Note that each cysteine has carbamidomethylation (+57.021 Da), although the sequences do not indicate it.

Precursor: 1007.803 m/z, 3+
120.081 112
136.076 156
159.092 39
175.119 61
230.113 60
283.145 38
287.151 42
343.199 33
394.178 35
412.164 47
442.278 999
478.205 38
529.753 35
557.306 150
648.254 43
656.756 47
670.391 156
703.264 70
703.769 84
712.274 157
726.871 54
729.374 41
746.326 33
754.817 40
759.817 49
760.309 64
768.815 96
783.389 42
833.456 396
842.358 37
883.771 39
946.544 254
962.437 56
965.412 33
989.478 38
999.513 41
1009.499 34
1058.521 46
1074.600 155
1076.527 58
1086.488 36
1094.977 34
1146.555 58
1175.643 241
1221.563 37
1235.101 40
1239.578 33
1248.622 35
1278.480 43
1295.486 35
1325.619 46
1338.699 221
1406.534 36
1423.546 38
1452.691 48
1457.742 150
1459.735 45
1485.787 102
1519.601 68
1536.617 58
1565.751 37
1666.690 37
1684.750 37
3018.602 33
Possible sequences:
1. QWNYKDDDDDQLFYTQLYLDPGLR (prob. 0.99)
PTMs: none
Elemental formula: C137H193N33O45
Theoretical neutral mass: 3020.3828 Da
Share of listed intensity explained: 75%
From protein: Multifunctional procollagen lysine hydroxylase and glycosyltransferase LH3 (Plod3, Q9R0E1)
Residues: 185-208
Measured neutral mass: 3020.387 Da
Residues the ladder does not order: Q1-D10, P21-L23
Explained peaks: Imm-F (120.081), Imm-Y (136.076), Imm-W (159.092), y1 (175.119), TQ internal (230.113), a2 (287.151), TQL internal (343.199), b3-17 (412.164), y4 (442.278), y5 (557.306), b10^2+ (648.254), y6 (670.391), b11-18^2+ (703.264), b11-17^2+ (703.769), b11^2+ (712.274), b12-18^2+ (759.817), b12-17^2+ (760.309), b12^2+ (768.815), y7 (833.456), b13^2+ (842.358), y8 (946.544), b15-18^2+ (965.412), y9 (1074.600), b17^2+ (1094.977), y10 (1175.643), b10 (1295.486), y11 (1338.699), b11-17 (1406.534), b11 (1423.546), y12 (1485.787), b12-17 (1519.601), b12 (1536.617), b13-17 (1666.690)

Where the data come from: The material is from Mus musculus. Peptides were generated by digestion with trypsin. Run on Orbitrap Exploris 480, fragmented with HCD.